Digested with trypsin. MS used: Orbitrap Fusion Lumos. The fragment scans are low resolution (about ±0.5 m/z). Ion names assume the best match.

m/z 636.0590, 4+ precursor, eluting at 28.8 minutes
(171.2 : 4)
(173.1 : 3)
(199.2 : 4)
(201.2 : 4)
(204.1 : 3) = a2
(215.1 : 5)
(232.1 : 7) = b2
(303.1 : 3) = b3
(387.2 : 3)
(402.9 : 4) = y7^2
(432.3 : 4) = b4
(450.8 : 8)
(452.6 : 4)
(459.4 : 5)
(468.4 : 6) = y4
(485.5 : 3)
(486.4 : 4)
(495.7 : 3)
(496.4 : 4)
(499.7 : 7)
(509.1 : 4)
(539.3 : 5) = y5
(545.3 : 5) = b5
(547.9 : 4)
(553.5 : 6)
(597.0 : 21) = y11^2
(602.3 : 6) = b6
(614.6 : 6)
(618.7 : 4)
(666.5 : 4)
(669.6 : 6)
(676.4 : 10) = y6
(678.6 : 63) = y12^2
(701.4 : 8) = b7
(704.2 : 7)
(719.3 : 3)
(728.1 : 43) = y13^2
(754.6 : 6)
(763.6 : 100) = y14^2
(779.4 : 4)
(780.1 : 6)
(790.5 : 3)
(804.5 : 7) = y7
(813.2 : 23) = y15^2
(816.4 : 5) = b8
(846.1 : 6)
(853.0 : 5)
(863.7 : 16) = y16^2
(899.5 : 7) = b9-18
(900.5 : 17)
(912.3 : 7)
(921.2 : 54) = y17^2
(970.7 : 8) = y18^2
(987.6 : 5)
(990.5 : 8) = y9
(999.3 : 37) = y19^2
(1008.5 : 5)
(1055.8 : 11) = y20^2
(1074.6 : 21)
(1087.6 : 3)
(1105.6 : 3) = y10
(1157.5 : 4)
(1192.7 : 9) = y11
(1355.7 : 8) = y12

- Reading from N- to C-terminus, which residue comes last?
  Residue: arginine (R).

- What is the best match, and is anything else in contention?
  {"AC(cam)AELGVDTVAVYSDADKHAGHVR": "high, 99%"}

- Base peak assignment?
  Peak at m/z 763.6, assigned y14^2: the last 14 residues (AVYSDADKHAGHVR), charge 2+.